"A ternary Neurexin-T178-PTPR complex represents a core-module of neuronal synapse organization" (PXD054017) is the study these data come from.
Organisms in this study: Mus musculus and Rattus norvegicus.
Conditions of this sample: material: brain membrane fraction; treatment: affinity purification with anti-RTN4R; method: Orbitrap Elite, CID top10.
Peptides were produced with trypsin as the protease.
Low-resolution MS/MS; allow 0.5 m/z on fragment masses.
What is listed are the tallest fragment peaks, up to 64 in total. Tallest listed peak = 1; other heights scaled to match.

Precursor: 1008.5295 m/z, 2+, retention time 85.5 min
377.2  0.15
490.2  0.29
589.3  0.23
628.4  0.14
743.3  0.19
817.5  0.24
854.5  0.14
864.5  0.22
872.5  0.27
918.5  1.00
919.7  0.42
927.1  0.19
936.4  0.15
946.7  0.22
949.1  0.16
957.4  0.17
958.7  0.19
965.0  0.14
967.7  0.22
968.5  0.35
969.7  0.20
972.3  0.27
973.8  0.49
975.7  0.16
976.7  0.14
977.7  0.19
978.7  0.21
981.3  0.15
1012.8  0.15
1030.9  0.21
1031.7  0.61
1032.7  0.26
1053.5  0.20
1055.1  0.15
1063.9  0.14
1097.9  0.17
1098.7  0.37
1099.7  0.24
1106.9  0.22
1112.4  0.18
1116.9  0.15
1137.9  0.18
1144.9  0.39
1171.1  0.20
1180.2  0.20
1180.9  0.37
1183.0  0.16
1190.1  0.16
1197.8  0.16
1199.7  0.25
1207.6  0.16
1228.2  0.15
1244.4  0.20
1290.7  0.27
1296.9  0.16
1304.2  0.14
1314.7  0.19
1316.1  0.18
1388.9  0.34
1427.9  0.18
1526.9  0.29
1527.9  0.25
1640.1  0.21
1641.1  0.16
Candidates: {"(cam)-SLEQLDELITDLVIDSR": "weak, 45%", "SLE(cam)QLDELITDLVIDSR": "very weak, 25%"}
The site of the modification is ambiguous.
Measured neutral mass: 2015.044 Da
Peak labels for the leading candidate:
* 377.2 = y3
* 490.2 = y4
* 589.3 = y5
* 817.5 = y7
* 918.5 = y8
* 1031.7 = y9
* 1144.9 = y10
* 1388.9 = y12
* 628.4 = b5
* 743.3 = b6
* 872.5 = b7
* 1098.7 = b9
* 1199.7 = b10
* 1314.7 = b11
* 1427.9 = b12
* 1526.9 = b13
* 1640.1 = b14
* 854.5 = b7-H2O
* 968.5 = b8-NH3
* 919.7 = y8 isotope
* 969.7 = b8-NH3 isotope
* 1032.7 = y9 isotope
* 1099.7 = b9 isotope
* 1527.9 = b13 isotope
* 1641.1 = b14 isotope